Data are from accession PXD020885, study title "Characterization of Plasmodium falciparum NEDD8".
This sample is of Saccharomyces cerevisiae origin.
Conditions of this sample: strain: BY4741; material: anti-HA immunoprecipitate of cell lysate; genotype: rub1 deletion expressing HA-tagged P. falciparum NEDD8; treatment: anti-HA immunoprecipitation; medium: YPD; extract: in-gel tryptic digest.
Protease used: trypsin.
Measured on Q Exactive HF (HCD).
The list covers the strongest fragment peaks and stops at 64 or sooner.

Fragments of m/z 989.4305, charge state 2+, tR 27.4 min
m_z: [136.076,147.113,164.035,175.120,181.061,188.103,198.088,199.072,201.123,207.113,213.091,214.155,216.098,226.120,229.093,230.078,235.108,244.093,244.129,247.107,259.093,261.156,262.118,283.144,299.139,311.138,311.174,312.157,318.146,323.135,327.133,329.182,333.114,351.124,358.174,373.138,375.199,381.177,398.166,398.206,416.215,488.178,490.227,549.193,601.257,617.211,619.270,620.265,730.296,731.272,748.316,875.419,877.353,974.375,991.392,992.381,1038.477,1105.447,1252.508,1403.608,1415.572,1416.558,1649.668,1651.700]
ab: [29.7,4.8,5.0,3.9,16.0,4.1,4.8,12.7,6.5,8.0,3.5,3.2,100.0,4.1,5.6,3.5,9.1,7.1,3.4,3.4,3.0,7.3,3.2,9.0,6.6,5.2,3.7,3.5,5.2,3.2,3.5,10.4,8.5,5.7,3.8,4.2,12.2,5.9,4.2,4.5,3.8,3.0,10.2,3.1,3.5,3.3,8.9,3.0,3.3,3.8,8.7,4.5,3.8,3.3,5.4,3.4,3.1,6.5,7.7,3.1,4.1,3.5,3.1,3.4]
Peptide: SQISFYFNNEEEDNNK (firm)
Modified residues: none | Explained intensity: 74% | Bond coverage: 14 of 15 | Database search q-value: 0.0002 | Protein: FACT complex subunit SPT16 (SPT16, P32558) | Residues whose order the peaks leave open: S1-Q2
What each peak is: 136.076 [immonium Y], 147.113 [y(1)], 188.103 [a(2)], 198.088 [b(2)-18], 199.072 [b(2)-17], 201.123 [internal IS], 207.113 [internal SF-28], 216.098 [b(2)], 229.093 [internal NN], 230.078 [internal DN], 235.108 [internal SF], 244.093 [internal NE], 244.129 [y(2)-17], 259.093 [internal EE], 261.156 [y(2)], 262.118 [internal FN], 283.144 [internal FY-28], 311.138 [internal FY], 311.174 [b(3)-18], 312.157 [b(3)-17], 329.182 [b(3)], 358.174 [y(3)-17], 373.138 [internal NEE], 375.199 [y(3)], 398.206 [b(4)-18], 416.215 [b(4)], 490.227 [y(4)], 601.257 [y(5)-18], 619.270 [y(5)], 730.296 [y(6)-18], 748.316 [y(6)], 877.353 [y(7)], 974.375 [y(8)-17], 991.392 [y(8)], 1105.447 [y(9)], 1252.508 [y(10)], 1415.572 [y(11)], 1649.668 [y(13)]